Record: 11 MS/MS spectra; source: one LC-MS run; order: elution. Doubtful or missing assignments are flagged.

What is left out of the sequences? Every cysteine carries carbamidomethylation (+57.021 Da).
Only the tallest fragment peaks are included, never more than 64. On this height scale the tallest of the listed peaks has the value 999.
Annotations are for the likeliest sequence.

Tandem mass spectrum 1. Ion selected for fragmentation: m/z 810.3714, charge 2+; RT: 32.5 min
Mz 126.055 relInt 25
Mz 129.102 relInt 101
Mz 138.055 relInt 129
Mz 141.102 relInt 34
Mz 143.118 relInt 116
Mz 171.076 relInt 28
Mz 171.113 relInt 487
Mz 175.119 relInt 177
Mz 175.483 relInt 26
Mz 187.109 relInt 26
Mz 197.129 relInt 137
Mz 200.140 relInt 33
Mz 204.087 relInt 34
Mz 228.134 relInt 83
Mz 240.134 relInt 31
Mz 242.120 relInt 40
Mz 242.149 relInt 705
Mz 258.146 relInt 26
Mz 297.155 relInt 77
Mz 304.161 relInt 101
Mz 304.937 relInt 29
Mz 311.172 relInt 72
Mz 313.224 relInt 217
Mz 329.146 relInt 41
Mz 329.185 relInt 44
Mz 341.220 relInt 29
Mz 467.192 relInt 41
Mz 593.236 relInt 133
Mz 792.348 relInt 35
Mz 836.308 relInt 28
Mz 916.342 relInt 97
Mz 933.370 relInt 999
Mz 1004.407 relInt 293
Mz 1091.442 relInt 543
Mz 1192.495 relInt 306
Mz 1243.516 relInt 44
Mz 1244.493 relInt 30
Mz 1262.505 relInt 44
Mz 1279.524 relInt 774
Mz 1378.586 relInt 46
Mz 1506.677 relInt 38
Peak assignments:
m/z 175.119: y1 +R
m/z 304.161: y2 +E
m/z 593.236: y4 +CE
m/z 836.308: y6 +NE
m/z 933.370: y7 +P
m/z 467.192: y7²⁺
m/z 1004.407: y8 +A
m/z 1091.442: y9 +S
m/z 1192.495: y10 +T
m/z 1279.524: y11 +S
m/z 1378.586: y12 +V
m/z 1506.677: y14 +GA
m/z 171.113: b2 +IG
m/z 242.149: b3 +A
m/z 341.220: b4 +V
m/z 916.342: y7-NH3
m/z 1262.505: y11-NH3
m/z 143.118: a2
m/z 313.224: a4
m/z 187.109: VS internal
m/z 228.134: GAV internal
m/z 240.134: AVS-H2O internal
m/z 258.146: AVS internal
Possible peptides:
1. IGAVSTSAPNECEER [75%]

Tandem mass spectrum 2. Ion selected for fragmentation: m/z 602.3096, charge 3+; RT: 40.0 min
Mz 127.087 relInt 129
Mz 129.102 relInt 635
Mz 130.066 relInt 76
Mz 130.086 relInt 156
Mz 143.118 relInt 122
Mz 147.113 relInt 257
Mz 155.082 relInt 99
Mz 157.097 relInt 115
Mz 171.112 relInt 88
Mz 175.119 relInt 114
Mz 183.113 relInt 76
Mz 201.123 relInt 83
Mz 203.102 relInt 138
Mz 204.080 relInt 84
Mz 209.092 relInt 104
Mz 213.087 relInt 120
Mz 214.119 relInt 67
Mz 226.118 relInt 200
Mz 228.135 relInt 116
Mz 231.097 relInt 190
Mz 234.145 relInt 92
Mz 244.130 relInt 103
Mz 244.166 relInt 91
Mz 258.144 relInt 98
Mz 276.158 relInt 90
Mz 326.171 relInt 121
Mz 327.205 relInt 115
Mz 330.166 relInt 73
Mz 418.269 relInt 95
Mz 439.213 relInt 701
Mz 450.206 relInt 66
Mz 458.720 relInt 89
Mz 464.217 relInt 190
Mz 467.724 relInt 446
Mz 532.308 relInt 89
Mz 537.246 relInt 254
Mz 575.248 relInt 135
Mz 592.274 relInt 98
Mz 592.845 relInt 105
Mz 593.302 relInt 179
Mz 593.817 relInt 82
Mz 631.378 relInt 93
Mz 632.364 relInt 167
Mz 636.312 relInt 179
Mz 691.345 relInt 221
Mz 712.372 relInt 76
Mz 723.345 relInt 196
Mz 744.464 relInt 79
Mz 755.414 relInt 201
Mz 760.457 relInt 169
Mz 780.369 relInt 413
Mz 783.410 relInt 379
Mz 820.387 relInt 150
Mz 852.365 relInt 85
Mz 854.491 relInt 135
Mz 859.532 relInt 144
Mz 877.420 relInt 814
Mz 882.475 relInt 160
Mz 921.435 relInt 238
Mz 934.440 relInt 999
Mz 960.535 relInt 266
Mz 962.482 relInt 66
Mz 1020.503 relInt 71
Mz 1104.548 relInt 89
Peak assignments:
m/z 147.113: y1 +K
m/z 276.158: y2 +E
m/z 464.217: y4 +GM
m/z 592.274: y5 +Q
m/z 691.345: y6 +V
m/z 820.387: y7 +E
m/z 921.435: y8 +T
m/z 1020.503: y9 +V
m/z 712.372: b7
m/z 783.410: b8 +A
m/z 882.475: b9 +V
m/z 129.102: y1-H2O
m/z 130.086: y1-NH3
m/z 258.144: y2-H2O
m/z 130.066: y2-NH3²⁺
m/z 575.248: y5-NH3
m/z 214.119: a3
m/z 755.414: a8
m/z 330.166: VTE internal
Possible peptides:
1. SGPIRNSAVTEVQGMEK as its M+2 isotope [99%]

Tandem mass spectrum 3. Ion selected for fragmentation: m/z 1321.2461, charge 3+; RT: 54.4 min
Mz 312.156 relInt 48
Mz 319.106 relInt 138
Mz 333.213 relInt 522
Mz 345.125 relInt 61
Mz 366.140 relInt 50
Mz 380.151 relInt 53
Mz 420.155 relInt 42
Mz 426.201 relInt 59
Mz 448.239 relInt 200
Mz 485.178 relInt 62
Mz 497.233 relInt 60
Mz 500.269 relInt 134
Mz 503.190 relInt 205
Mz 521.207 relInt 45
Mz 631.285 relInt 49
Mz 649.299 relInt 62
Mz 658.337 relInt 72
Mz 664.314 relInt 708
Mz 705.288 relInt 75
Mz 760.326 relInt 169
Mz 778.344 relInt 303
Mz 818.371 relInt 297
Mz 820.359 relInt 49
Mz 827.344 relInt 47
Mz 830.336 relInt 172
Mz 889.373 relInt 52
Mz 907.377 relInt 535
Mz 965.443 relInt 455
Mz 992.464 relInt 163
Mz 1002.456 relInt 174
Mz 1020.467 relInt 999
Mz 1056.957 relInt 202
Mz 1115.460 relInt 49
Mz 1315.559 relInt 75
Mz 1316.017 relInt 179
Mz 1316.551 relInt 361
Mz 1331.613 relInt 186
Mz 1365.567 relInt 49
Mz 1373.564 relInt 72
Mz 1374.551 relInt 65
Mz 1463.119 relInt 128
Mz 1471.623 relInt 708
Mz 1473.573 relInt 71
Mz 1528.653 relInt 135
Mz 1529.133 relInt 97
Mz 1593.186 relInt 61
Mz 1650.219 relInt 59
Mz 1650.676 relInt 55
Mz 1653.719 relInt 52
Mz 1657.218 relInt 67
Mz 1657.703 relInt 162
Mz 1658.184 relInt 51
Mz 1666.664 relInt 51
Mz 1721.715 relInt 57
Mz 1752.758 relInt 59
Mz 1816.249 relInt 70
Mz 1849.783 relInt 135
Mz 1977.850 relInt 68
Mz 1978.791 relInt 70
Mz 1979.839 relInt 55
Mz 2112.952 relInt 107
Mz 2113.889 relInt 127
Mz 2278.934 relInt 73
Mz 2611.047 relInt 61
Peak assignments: none made
Possible peptides: unassigned

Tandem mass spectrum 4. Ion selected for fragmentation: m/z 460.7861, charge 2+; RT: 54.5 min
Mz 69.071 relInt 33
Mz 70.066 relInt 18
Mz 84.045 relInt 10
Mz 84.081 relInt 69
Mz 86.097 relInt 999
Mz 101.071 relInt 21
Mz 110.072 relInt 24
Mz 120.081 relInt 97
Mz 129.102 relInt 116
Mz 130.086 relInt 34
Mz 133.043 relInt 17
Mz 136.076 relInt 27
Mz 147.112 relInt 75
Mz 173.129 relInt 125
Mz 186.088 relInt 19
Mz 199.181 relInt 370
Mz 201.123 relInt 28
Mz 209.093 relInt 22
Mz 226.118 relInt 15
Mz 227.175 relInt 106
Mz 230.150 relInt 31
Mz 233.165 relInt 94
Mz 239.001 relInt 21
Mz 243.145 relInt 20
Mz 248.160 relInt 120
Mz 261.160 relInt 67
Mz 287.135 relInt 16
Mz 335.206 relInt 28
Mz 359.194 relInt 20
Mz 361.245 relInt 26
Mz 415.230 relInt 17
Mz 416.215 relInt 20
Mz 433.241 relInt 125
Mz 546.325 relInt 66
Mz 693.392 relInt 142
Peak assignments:
m/z 147.112: y1 +K
m/z 248.160: y2 +T
m/z 433.241: y4 +GQ
m/z 546.325: y5 +I
m/z 693.392: y6 +F
m/z 227.175: b2 +II
m/z 129.102: y1-H2O
m/z 130.086: y1-NH3
m/z 230.150: y2-H2O
m/z 359.194: y3-NH3
m/z 415.230: y4-H2O
m/z 416.215: y4-NH3
m/z 199.181: a2
m/z 186.088: GQ internal
m/z 233.165: IF-CO internal
m/z 261.160: IF internal
m/z 287.135: GQT internal
m/z 84.045: Q-NH3 immonium
m/z 84.081: K-NH3 immonium
m/z 86.097: L/I immonium
m/z 101.071: Q immonium
m/z 120.081: F immonium
Possible peptides:
1. IIFIGQTK as its M+1 isotope [99%]

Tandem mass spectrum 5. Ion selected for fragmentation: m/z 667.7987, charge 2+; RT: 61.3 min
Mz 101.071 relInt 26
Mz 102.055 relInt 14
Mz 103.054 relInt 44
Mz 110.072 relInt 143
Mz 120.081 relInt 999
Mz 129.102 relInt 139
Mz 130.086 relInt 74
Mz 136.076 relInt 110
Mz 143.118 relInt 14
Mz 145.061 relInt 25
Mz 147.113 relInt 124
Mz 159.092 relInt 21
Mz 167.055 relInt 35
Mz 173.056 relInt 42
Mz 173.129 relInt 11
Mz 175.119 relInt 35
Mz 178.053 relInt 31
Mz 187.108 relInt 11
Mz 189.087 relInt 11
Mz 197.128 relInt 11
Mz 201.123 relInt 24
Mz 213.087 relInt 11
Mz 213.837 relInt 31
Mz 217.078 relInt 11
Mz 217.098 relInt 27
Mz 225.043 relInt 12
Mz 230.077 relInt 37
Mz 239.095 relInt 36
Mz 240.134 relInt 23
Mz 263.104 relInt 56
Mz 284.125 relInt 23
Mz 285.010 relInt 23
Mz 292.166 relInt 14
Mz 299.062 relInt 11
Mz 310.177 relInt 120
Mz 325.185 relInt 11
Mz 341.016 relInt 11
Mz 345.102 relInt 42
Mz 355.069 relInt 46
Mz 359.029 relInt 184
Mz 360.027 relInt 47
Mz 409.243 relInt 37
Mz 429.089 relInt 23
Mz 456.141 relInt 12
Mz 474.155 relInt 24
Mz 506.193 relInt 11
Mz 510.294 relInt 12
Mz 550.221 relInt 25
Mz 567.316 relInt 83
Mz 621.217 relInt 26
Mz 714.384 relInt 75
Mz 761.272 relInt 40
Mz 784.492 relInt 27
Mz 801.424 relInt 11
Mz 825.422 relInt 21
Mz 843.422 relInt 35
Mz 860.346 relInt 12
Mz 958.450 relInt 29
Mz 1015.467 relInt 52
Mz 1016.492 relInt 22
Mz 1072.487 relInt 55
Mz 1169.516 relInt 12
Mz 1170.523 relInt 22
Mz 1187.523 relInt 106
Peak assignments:
m/z 147.113: y1 +K
m/z 310.177: y2 +Y
m/z 409.243: y3 +V
m/z 510.294: y4 +T
m/z 567.316: y5 +G
m/z 714.384: y6 +F
m/z 843.422: y7 +E
m/z 958.450: y8 +D
m/z 1015.467: y9 +G
m/z 1072.487: y10 +G
m/z 1187.523: y11 +N(deam)
m/z 263.104: b2 +FN(deam)
m/z 621.217: b6
m/z 129.102: y1-H2O
m/z 130.086: y1-NH3
m/z 292.166: y2-H2O
m/z 825.422: y7-H2O
m/z 1169.516: y11-H2O
m/z 474.155: b5-H2O
m/z 145.061: N(deam)G-CO internal
m/z 173.056: N(deam)G internal
m/z 173.129: TV-CO internal
m/z 201.123: TV internal
m/z 230.077: N(deam)GG internal
m/z 345.102: N(deam)GGD internal
m/z 102.055: E immonium
m/z 120.081: F immonium
m/z 136.076: Y immonium
Possible peptides:
1. FN(deam)GGDEFGTVYK [99%]

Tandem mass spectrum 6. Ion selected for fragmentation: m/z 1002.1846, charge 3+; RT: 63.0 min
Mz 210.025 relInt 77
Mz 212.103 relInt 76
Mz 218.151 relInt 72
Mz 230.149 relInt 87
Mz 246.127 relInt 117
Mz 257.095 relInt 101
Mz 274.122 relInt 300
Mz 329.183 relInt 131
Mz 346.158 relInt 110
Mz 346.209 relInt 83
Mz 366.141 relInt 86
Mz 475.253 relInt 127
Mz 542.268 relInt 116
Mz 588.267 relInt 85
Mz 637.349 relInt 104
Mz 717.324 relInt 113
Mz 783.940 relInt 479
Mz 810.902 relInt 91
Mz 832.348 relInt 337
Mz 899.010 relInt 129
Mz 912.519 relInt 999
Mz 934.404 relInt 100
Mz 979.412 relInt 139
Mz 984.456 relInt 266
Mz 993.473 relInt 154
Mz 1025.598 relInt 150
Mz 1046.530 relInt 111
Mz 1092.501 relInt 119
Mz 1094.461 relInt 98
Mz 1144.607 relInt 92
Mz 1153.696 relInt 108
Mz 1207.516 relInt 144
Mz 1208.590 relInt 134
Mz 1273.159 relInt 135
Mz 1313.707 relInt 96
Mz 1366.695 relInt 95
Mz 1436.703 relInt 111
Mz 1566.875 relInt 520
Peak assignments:
m/z 218.151: y2 +AK
m/z 346.209: y3 +Q
m/z 475.253: y4 +E
m/z 912.519: y8
m/z 1025.598: y9 +I
m/z 1153.696: y10 +K
m/z 1313.707: y11 +C
m/z 1566.875: y14 +PGV
m/z 783.940: y14²⁺
m/z 274.122: b2 +LC
m/z 717.324: b6
m/z 832.348: b7 +D
m/z 979.412: b8 +F
m/z 1092.501: b9 +I
m/z 1207.516: b10 +D
m/z 329.183: y3-NH3
m/z 1436.703: y25-NH3²⁺
m/z 246.127: a2
m/z 212.103: PN internal
m/z 230.149: TK internal
Possible peptides:
1. LCGKEEDFIDTKPGVCKIPNILEQAK as its M+2 isotope [99%]

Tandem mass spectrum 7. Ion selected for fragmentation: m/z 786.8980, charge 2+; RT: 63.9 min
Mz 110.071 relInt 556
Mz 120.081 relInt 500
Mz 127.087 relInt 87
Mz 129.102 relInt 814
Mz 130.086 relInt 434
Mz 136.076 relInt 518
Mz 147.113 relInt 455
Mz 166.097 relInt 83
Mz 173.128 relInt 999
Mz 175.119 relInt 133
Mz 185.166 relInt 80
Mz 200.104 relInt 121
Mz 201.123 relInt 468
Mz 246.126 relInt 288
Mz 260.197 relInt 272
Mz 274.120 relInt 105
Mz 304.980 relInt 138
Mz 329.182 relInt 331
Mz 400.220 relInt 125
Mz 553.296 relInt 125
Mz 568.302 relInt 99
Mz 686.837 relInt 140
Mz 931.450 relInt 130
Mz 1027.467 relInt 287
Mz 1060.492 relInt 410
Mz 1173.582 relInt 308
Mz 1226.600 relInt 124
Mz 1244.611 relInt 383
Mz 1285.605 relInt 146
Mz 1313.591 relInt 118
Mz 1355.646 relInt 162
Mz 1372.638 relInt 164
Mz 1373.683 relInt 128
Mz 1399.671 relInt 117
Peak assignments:
m/z 147.113: y1 +K
m/z 260.197: y2 +L
m/z 931.450: y8
m/z 1060.492: y9 +E
m/z 1173.582: y10 +I
m/z 1244.611: y11 +A
m/z 686.837: y12²⁺ +Q
m/z 201.123: b2 +TV
m/z 329.182: b3 +Q
m/z 400.220: b4 +A
m/z 1027.467: b9
m/z 1313.591: b12 +ASQ
m/z 129.102: y1-H2O
m/z 130.086: y1-NH3
m/z 1226.600: y11-H2O
m/z 1355.646: y12-NH3
m/z 173.128: a2
m/z 1285.605: a12
m/z 200.104: QA internal
m/z 120.081: F immonium
Possible peptides:
1. TVQAIETFDASQLK + a sodium ion in place of a proton (+21.982 Da) (site open) [90%]

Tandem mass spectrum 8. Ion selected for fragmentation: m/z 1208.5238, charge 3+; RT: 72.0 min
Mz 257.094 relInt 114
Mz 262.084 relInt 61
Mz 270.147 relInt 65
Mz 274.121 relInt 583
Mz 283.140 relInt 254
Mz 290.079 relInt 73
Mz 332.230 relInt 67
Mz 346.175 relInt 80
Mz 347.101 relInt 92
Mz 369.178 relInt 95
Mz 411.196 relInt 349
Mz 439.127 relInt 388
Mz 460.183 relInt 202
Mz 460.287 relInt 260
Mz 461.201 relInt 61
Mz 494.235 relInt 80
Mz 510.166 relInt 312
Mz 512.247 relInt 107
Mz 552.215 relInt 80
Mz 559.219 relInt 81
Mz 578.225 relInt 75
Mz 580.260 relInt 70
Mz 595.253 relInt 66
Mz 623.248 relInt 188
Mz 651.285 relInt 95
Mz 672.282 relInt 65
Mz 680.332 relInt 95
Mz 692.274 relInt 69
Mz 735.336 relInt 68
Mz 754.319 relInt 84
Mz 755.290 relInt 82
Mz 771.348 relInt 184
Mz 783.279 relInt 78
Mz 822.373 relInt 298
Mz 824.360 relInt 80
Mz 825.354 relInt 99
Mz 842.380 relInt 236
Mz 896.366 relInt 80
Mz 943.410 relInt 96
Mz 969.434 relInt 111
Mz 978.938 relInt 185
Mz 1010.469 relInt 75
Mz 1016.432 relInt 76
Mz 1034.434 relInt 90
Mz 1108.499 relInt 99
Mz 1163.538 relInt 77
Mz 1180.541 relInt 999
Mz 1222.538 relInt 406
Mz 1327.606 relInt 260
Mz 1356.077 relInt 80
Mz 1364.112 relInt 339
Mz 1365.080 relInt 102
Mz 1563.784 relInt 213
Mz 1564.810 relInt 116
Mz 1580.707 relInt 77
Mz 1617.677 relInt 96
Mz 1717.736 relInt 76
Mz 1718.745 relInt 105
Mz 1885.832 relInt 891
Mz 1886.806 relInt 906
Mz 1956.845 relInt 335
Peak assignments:
m/z 332.230: y3 +GKK
m/z 460.287: y4 +Q
m/z 735.336: y6 +CD
m/z 822.373: y7 +S
m/z 969.434: y8 +F
m/z 1180.541: y10 +PN
m/z 1327.606: y11 +F
m/z 1717.736: y14 +TCE
m/z 1885.832: y16 +PA
m/z 943.410: y16²⁺
m/z 1956.845: y17 +A
m/z 978.938: y17²⁺
m/z 1108.499: y19²⁺ +CV
m/z 1364.112: y24²⁺
m/z 274.121: b2 +LC
m/z 552.215: b4 +YD
m/z 623.248: b5 +A
m/z 783.279: b6 +C
m/z 896.366: b7 +I
m/z 595.253: a5
m/z 262.084: TC internal
m/z 283.140: PNA internal
m/z 290.079: CE internal
m/z 347.101: DAC internal
m/z 411.196: PNAQ internal
m/z 439.127: CYD internal
m/z 460.183: DACI internal
m/z 510.166: CYDA internal
m/z 512.247: PNAQT internal
m/z 559.219: PATCE internal
m/z 1718.745: y14 iso1
Possible peptides:
1. LCYDACIPNAQTCVAPATCEFPNFSCDQGKK as its M+1 isotope [98%]

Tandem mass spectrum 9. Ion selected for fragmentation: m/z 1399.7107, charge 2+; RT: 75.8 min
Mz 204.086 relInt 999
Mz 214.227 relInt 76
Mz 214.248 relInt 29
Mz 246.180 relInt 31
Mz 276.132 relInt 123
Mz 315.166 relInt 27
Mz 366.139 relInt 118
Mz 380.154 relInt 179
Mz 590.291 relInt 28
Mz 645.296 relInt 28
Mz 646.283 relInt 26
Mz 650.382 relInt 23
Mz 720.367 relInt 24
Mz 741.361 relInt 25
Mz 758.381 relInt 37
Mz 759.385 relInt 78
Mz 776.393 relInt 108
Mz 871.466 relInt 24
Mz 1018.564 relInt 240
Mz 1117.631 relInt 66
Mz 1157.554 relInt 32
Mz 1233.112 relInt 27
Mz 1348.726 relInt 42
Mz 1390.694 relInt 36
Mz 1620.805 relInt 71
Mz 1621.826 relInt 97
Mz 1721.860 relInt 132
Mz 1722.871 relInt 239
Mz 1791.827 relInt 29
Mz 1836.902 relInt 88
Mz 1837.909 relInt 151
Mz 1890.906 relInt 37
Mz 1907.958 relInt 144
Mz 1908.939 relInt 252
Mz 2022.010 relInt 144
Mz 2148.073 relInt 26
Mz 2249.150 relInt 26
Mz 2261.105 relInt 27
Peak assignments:
m/z 246.180: y2 +KV
m/z 650.382: y5 +LQY
m/z 1018.564: y8 +PRD
m/z 1117.631: y9 +V
m/z 1620.805: y14
m/z 1721.860: y15 +T
m/z 1836.902: y16 +D
m/z 1907.958: y17 +A
m/z 776.393: b7
m/z 1890.906: y17-NH3
m/z 645.296: b6-H2O
m/z 646.283: b6-NH3
m/z 758.381: b7-H2O
m/z 871.466: b8-H2O
m/z 315.166: SNL internal
m/z 759.385: b7-H2O iso1
m/z 1722.871: y15 iso1
m/z 1837.909: y16 iso1
Possible peptides:
1. SVFQSNLLADTGSETEVPRDLQYKV as its M+2 isotope [90%]

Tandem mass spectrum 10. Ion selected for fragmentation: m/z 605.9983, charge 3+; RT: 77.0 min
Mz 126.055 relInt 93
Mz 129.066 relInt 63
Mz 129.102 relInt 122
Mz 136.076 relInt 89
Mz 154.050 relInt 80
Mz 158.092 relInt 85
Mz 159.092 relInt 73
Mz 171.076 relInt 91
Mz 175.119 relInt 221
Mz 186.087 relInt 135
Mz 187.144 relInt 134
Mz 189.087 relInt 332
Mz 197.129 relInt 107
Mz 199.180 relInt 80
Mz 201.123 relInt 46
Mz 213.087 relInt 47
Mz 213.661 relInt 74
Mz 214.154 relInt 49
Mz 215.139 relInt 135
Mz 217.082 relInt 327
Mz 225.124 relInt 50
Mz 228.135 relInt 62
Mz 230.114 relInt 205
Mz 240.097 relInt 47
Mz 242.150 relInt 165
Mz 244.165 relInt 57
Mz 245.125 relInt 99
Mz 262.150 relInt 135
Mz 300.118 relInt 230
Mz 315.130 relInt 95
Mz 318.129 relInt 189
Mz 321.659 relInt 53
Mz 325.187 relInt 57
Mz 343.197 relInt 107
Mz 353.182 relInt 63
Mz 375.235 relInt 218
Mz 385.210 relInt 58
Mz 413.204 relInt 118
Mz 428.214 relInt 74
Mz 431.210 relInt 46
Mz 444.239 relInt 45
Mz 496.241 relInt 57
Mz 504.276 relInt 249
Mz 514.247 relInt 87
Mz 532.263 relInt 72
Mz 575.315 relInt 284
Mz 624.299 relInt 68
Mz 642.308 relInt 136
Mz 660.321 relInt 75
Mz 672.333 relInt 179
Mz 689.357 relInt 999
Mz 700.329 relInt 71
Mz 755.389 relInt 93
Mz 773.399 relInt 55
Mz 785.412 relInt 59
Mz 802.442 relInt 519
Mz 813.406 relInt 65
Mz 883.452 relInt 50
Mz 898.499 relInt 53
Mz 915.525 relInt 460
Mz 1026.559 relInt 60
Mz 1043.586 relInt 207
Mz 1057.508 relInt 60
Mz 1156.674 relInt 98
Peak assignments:
m/z 375.235: y3 +IN(deam)K
m/z 504.276: y4 +E
m/z 575.315: y5 +A
m/z 689.357: y6 +N
m/z 802.442: y7 +I
m/z 915.525: y8 +L
m/z 1043.586: y9 +Q
m/z 1156.674: y10 +L
m/z 217.082: b2 +SE
m/z 318.129: b3 +T
m/z 431.210: b4 +L
m/z 532.263: b5 +T
m/z 660.321: b6 +Q
m/z 773.399: b7 +L
m/z 129.102: y1-H2O
m/z 672.333: y6-NH3
m/z 785.412: y7-NH3
m/z 898.499: y8-NH3
m/z 1026.559: y9-NH3
m/z 300.118: b3-H2O
m/z 413.204: b4-H2O
m/z 514.247: b5-H2O
m/z 642.308: b6-H2O
m/z 755.389: b7-H2O
m/z 883.452: b8-H2O
m/z 189.087: a2
m/z 186.087: NA internal
m/z 228.135: IN internal
m/z 230.114: TQ internal
Possible peptides:
1. SETLTQLQLINAEIN(deam)K [98%]

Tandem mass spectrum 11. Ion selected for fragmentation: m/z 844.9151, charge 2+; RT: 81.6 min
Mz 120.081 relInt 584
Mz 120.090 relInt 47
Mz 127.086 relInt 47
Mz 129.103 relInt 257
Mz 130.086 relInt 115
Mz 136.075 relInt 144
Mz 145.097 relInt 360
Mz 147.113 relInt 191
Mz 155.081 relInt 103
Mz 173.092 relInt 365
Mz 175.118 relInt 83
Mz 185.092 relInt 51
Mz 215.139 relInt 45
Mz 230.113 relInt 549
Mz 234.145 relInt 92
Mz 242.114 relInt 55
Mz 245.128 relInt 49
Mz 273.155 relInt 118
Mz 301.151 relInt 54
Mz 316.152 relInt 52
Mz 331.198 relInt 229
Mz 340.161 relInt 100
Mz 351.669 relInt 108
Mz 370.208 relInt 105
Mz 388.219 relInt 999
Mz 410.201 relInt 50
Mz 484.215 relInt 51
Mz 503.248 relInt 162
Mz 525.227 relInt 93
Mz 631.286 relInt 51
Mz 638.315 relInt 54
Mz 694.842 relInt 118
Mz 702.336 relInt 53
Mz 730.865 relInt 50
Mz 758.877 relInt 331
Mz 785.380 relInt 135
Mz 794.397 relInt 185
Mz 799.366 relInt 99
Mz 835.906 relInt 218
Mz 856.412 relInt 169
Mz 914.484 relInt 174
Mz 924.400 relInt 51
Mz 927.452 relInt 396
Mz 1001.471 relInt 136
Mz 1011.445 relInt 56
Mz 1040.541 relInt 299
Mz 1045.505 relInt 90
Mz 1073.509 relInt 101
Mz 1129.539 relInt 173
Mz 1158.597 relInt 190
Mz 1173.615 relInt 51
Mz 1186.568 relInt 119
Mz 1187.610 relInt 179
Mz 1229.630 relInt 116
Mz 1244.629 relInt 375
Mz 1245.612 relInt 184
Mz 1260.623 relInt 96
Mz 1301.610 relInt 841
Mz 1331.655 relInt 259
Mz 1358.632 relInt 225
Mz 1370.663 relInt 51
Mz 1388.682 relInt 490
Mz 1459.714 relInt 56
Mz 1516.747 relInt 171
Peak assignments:
m/z 147.113: y1 +K
m/z 234.145: y2 +S
m/z 331.198: y3 +P
m/z 388.219: y4 +G
m/z 525.227: y5 +D(na)
m/z 638.315: y6 +I
m/z 785.380: y7 +F
m/z 856.412: y8 +A
m/z 927.452: y9 +A
m/z 1040.541: y10 +L
m/z 1187.610: y11 +F
m/z 1244.629: y12 +G
m/z 1331.655: y13 +S
m/z 1388.682: y14 +G
m/z 694.842: y14²⁺
m/z 1459.714: y15 +A
m/z 1516.747: y16 +G
m/z 758.877: y16²⁺
m/z 794.397: y17²⁺ +A
m/z 173.092: b2 +TA
m/z 230.113: b3 +G
m/z 301.151: b4 +A
m/z 1301.610: b14
m/z 1358.632: b15 +G
m/z 129.103: y1-H2O
m/z 130.086: y1-NH3
m/z 370.208: y4-H2O
m/z 1370.663: y14-H2O
m/z 155.081: b2-H2O
m/z 340.161: b5-H2O
m/z 484.215: b7-H2O
m/z 631.286: b8-H2O
m/z 145.097: a2
m/z 273.155: a4
m/z 835.906: prec-H2O²⁺
m/z 185.092: PS internal
m/z 242.114: GPS internal
m/z 120.081: F immonium
Possible peptides:
1. TAGAGSGFLAAFIDGPSK with a sodium ion in place of a proton (+21.982 Da) (unlocalised) [90%]

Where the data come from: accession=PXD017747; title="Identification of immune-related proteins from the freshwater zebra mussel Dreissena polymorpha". organism=Dreissena polymorpha. The proteins were cleaved with trypsin. Instrument for these spectra: Q Exactive HF.